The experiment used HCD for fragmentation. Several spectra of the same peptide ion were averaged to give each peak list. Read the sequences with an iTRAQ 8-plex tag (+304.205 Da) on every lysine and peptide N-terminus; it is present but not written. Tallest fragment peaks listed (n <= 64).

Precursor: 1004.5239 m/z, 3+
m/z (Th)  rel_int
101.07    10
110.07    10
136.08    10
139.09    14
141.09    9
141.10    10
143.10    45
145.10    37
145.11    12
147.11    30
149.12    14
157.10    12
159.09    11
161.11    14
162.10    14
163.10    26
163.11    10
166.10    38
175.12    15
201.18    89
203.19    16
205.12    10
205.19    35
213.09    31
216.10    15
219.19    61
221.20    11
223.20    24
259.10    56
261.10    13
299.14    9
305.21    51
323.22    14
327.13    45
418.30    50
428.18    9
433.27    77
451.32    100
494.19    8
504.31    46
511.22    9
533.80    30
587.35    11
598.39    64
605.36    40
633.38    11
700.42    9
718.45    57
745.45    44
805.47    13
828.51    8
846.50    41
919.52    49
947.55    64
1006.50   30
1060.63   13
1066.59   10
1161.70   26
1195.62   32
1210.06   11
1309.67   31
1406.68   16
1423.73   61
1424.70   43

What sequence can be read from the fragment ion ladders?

The precursor has m/z 1004.5239 and charge 3+, which gives a neutral mass of 3010.550 Da.

Reading from the C-terminal end, the y series starts at water plus a proton (19.018):
y1 451.32: +432.30 = K(+304.21)
y2 598.39: +147.07 = F
y3 745.45: +147.06 = F
y4 846.50: +101.05 = T
y5 947.55: +101.05 = T
y6 1060.63: +113.08 = L/I
Going from the last y ion to the whole peptide (MH+): 1950.93 = an open gap

b ladder, read from the N-terminal end, beginning with a proton (1.007):
b1 433.27: +432.26 = Q with the terminal +304.21
b2 504.31: +71.04 = A
b3 605.36: +101.05 = T
b4 718.45: +113.09 = L/I
b5 805.47: +87.02 = S
b6 919.52: +114.05 = N
b7 1066.59: +147.07 = F
b8 1195.62: +129.03 = E
b9 1309.67: +114.05 = N
b10 1423.73: +114.06 = N

Between the cleavages of b 1423.73 and y 1060.63, by the precursor mass: 528.20 = an open gap

Partial sequence: QATLSNFENN<gap 528.20>LTTFFK. L = Leu or Ile.

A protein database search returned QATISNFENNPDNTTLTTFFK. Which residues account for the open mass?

- PDNTT: calculated 528.218, observed 528.20
Total: 3010.550 Da calculated, 3010.550 Da from the precursor.

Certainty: 99%
What each peak is:
- 101.07: immonium Q
- 213.09: int. PD
- 216.10: int. NT
- 305.21: intact tag
- 327.13: int. NPD
- 428.18: int. PDNT
- 433.27: b1
- 451.32: y1
- 504.31: b2
- 587.35: b3-H2O
- 598.39: y2
- 605.36: b3
- 700.42: b4-H2O
- 718.45: b4
- 745.45: y3
- 805.47: b5
- 828.51: y4-H2O
- 846.50: y4
- 919.52: b6
- 947.55: y5
- 1060.63: y6
- 1066.59: b7
- 1161.70: y7
- 1195.62: b8
- 1309.67: b9
- 1406.68: b10-NH3
- 1423.73: b10